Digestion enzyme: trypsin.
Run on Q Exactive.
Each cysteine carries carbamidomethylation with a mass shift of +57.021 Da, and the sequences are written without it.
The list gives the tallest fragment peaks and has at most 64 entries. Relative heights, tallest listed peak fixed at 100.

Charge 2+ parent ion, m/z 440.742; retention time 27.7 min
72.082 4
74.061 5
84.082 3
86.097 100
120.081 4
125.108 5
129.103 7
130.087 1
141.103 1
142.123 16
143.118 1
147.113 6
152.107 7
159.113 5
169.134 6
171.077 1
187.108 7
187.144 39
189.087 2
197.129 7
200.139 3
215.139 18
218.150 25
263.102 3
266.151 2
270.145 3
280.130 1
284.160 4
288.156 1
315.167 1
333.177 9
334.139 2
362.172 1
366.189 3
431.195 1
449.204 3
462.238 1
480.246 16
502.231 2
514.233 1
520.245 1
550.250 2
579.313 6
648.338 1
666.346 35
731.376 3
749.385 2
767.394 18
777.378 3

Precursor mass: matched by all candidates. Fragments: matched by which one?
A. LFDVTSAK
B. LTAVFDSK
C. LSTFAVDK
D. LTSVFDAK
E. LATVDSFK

The answer is D.

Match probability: 99%
Fragment ions:
72.08	Imm-V
74.06	Imm-T
84.08	Imm-K-NH3
86.10	Imm-L/I
120.08	Imm-F
129.10	y1-H2O+
130.09	y1-NH3+
147.11	y1+
159.11	internal-SV-CO
171.08	internal-TS-H2O
187.11	internal-SV
187.14	a2+
189.09	internal-TS
197.13	b2-H2O+
200.14	y2-H2O+
215.14	b2+
218.15	y2+
263.10	internal-FD
270.15	internal-TSV-H2O
284.16	b3-H2O+
288.16	internal-TSV
315.17	y3-H2O+
333.18	y3+
334.14	internal-FDA
362.17	internal-VFD
449.20	internal-SVFD
462.24	y4-H2O+
480.25	y4+
579.31	y5+
648.34	y6-H2O+
666.35	y6+
749.39	y7-H2O+
767.39	y7+